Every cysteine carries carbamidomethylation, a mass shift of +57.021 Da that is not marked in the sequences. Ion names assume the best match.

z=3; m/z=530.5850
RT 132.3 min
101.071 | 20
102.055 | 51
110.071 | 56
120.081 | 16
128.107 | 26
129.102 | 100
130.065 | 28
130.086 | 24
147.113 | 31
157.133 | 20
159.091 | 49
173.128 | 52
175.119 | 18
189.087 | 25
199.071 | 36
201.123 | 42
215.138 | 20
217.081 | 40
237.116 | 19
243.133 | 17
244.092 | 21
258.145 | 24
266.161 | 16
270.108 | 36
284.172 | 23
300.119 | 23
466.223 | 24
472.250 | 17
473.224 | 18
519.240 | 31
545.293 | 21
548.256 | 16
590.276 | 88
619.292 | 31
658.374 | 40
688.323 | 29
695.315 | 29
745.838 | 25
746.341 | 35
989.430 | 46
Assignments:
147.113 → y1
284.172 → y2
472.250 → y4
688.323 → y6
989.430 → y8
695.315 → y12^2+
745.838 → y13^2+
201.123 → b2
129.102 → y1-18
130.086 → y1-17
266.161 → y2-18
173.128 → a2
102.055 → imm. E
110.071 → imm. H
159.091 → imm. W
746.341 → y13^2+ M+1
Best hit: VTDTAIDWSESTHK
Conf.: 0.99
Mods: none | Mass error: -2.4 ppm | Intensity explained: 49% | Bonds covered: 7 of 13 | Precursor neutral mass: 1588.733 Da | Residues whose order the peaks leave open: D3-I6, D7-W8, S9-E10, S11-T12

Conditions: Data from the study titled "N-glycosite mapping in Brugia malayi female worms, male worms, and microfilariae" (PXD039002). The origin of the sample is Brugia malayi. Experimental condition: material: whole worms; time: adult male; treatment: PNGase F deglycosylation in 18O water; extract: total tryptic peptides (no enrichment). Proteins were subjected to digestion with trypsin. The instrument in this experiment was Q Exactive.